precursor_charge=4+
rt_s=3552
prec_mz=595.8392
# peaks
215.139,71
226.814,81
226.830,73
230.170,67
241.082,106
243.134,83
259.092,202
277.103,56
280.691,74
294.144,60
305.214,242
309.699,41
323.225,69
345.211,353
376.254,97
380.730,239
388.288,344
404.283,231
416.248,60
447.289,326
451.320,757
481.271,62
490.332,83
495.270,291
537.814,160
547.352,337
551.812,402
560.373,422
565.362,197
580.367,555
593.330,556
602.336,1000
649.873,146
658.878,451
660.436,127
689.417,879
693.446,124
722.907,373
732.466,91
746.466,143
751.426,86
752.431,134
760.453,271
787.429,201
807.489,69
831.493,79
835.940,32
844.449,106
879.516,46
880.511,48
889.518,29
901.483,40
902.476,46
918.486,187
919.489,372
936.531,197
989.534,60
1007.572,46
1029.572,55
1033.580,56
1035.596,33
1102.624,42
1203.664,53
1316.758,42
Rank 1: (tmtpro)-DRPSGTAITLQENLEK(tmtpro)
Probability correct: 0.99
Modified residues: a TMTpro tag on the N-terminus and a TMTpro tag on K16; Chemical formula: C90[13C]14H176N24[15N]4O34; Precursor error: +0.9 ppm; Share of listed intensity explained: 47%; Protein match: 4-hydroxy-tetrahydrodipicolinate reductase (dapB, Q6MRM8); Stretches of unproven order: D1-A7
Fragment assignments: internal-IT at 215.139, internal-LE at 243.134, whole tag at 305.214, y1 at 451.320, b7++ at 495.270, b8++ at 551.812, y2 at 580.367, b9-H2O++ at 593.330, b9++ at 602.336, b10-H2O++ at 649.873, b10++ at 658.878, y3 at 693.446, b11++ at 722.907, b12++ at 787.429, y4 at 807.489, b13-NH3++ at 835.940, b13++ at 844.449, y5 at 936.531, b7 at 989.534, b8 at 1102.624, b9 at 1203.664, b10 at 1316.758

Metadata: Organism(s): Bdellovibrio bacteriovorus HD100. Sample details: strain: HD100 and K-12 MG1655; material: cell pellet; genotype: wild type; medium: Ca/HEPES buffer. Digestion enzyme: trypsin. The peptides were measured on Orbitrap Fusion Lumos.